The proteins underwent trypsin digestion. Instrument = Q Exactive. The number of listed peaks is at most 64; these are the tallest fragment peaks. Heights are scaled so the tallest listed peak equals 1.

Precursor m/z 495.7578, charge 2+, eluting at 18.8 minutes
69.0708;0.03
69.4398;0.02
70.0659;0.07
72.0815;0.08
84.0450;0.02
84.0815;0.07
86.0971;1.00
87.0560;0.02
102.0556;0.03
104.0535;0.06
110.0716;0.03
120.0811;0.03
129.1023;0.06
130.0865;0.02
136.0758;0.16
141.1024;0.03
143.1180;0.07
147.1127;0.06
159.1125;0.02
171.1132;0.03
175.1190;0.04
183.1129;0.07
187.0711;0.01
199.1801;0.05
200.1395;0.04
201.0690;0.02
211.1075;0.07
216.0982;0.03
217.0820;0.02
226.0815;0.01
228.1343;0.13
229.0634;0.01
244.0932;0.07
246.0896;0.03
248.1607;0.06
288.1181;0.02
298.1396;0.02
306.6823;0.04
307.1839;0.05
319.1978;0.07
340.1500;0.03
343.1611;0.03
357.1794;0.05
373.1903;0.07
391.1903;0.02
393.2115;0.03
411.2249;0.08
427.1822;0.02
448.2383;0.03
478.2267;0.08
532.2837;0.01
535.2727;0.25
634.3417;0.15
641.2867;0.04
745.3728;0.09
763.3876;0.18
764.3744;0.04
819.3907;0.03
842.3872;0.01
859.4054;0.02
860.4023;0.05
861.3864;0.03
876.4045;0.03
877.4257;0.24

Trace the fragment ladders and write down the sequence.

Given a precursor m/z of 495.7578 and a charge of 2+, the neutral mass equals 989.501 Da.

y series (read from the C-terminus; start 19.018, water plus a proton):
y1 147.1127: +128.0949 = K
y2 248.1607: +101.0480 = T
y3 319.1978: +71.0371 = A
y4 448.2383: +129.0405 = E
y5 535.2727: +87.0344 = S
y6 634.3417: +99.0690 = V
y7 763.3876: +129.0459 = E
y8 877.4257: +114.0381 = N
Gap from the last y ion to MH+: 113.08 = L/I

b ions in order from the N-terminus, measured from a proton (1.007):
b2 228.1343: +227.1270 = a gap that may be A + R, or L/I + N, or Q + V (this step gives no order)
b3 357.1794: +129.0451 = E

The match is INEVSEATK (calculated mass 989.503 Da). The mass differences alone cannot distinguish L from I.

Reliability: 99%
Peak annotations:
V immonium: 72.0815
E-H2O immonium: 84.0450
K-NH3 immonium: 84.0815
L/I immonium: 86.0971
N immonium: 87.0560
E immonium: 102.0556
y1-H2O: 129.1023
y1-NH3: 130.0865
y1: 147.1127
a2: 200.1395
b2-NH3: 211.1075
int. NE-CO: 216.0982
int. SE: 217.0820
int. NE-H2O: 226.0815
b2: 228.1343
int. NE: 244.0932
y2: 248.1607
int. SEA: 288.1181
y3: 319.1978
b3-NH3: 340.1500
int. NEV: 343.1611
b3: 357.1794
y7-H2O++: 373.1903
y4: 448.2383
y5: 535.2727
y6: 634.3417
y7-H2O: 745.3728
y7: 763.3876
y8-NH3: 860.4023
y8: 877.4257